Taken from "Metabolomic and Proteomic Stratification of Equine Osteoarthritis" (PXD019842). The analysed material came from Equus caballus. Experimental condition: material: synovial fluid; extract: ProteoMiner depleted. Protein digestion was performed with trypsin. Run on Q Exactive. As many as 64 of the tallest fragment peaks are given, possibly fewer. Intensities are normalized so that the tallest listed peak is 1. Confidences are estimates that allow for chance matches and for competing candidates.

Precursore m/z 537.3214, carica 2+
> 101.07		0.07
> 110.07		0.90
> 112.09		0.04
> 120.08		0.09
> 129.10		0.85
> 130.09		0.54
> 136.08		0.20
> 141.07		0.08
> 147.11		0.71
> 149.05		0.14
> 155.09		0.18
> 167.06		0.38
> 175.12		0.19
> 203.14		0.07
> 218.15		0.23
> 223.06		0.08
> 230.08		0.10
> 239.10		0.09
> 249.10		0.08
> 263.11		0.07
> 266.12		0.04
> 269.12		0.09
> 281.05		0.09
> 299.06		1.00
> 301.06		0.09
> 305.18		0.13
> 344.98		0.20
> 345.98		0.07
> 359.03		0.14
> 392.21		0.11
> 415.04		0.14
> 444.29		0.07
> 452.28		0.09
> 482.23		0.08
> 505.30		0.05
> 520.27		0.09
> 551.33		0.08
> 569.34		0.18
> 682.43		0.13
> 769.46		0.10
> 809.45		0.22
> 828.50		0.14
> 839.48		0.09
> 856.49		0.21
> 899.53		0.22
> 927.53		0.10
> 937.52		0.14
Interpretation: E[+57.0215]RILLSSAK
Confidence: 0.45
Other candidates: [+57.0215]-ERILLSSAK (0.20)
Positional isomers that this scan does not fully resolve.
Peaks accounted for for the first candidate: imm. R-NH3 at 112.09 | y1-H2O at 129.10 | y1-NH3 at 130.09 | y1 at 147.11 | y2 at 218.15 | y3 at 305.18 | y4 at 392.21 | y8(2+) at 444.29 | y5 at 505.30 | b4-H2O at 551.33 | b4 at 569.34 | b5 at 682.43 | b6 at 769.46 | a7 at 828.50 | b7 at 856.49 | a8 at 899.53 | b8 at 927.53